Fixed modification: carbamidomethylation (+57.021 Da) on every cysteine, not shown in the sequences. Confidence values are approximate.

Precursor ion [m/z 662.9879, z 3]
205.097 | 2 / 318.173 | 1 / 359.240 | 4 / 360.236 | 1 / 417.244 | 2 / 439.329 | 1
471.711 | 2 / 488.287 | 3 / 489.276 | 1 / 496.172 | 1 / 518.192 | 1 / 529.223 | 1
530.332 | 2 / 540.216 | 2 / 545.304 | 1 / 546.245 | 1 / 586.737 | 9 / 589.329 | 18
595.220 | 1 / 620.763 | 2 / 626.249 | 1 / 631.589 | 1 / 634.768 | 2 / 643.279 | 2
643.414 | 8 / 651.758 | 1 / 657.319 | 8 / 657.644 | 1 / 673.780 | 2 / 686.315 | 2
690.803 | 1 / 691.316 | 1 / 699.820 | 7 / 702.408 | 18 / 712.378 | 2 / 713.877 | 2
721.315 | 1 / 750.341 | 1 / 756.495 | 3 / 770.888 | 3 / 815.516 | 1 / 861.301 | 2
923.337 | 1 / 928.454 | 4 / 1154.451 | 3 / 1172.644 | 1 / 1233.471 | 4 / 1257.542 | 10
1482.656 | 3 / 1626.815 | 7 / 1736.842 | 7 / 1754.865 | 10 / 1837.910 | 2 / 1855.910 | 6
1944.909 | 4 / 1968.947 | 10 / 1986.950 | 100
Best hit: MTQSNHDKDDILTELAR 99%
PTMs: none; Formula: C81H135N25O31S; Monoisotopic mass: 1985.9477 Da; Share of listed intensity explained: 74%; Bond coverage: 10 of 16; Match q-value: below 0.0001; Precursor neutral mass: 1985.942 Da; Stretches of unproven order: S4-K8, L15-R17
Assignments:
  205.097 a2
  359.240 y3
  471.711 b8++
  488.287 y4
  529.223 b9++
  586.737 b10++
  589.329 y5
  634.768 b11-NH3++
  643.279 b11++
  657.319 parent-NH3+++
  690.803 b12-H2O++
  691.316 b12-NH3++
  699.820 b12++
  702.408 y6
  750.341 b13++
  928.454 y16++
  1154.451 b10-H2O
  1482.656 b13-NH3
  1626.815 y14
  1736.842 y15-H2O
  1754.865 y15
  1837.910 y16-H2O
  1855.910 y16
  1986.950 parent

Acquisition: The sample under study is from Saccharomyces cerevisiae. Vacuoles were isolated from wild-type and vps35 deletion Saccharomyces cerevisiae grown to stationary phase and analysed by label-free proteomics. The aim was to identify retromer cargoes that accumulate in vacuoles when the retromer subunit Vps35 is missing. Enzyme used for proteolysis: trypsin. Mass spectrometer used: timsTOF Pro.